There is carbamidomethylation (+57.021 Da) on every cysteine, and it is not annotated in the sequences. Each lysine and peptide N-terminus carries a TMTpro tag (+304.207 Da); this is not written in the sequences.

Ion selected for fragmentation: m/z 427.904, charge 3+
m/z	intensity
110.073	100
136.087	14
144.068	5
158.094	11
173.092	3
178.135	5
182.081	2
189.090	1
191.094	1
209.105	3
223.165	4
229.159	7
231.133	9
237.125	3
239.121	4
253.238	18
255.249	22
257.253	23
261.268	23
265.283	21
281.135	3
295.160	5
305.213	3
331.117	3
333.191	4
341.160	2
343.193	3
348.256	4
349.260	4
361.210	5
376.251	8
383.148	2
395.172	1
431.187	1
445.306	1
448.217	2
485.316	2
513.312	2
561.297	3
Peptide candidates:
- AHAHLDTGR | 99%
Modifications: only the fixed ones
Molecular formula: C48[13C]7H89N17[15N]2O16
Calculated monoisotopic mass: 1280.6910 Da
Explained intensity: 44%
Backbone bonds with an ion: 5 of 8
Precursor neutral mass: 1280.690 Da
Matched peaks: 110.07 [imm. H], 158.09 [y1-17], 376.25 [b1], 361.21 [b4^2+], 348.26 [a1], 333.19 [y3], 305.21 [tag ion], 561.30 [y5], 209.11 [internal-HA], 485.32 [a2], 513.31 [b2], 448.22 [y4], 431.19 [y4-17]

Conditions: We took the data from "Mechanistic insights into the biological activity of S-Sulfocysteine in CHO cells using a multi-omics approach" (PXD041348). Source species: Cricetulus griseus. Experimental condition: run type: fraction series; strain: CHO-K1 GS; material: cells; extract: tryptic peptides, high pH reversed-phase fraction; fraction: fraction 2. Proteins were subjected to digestion with trypsin. Acquired on timsTOF Pro.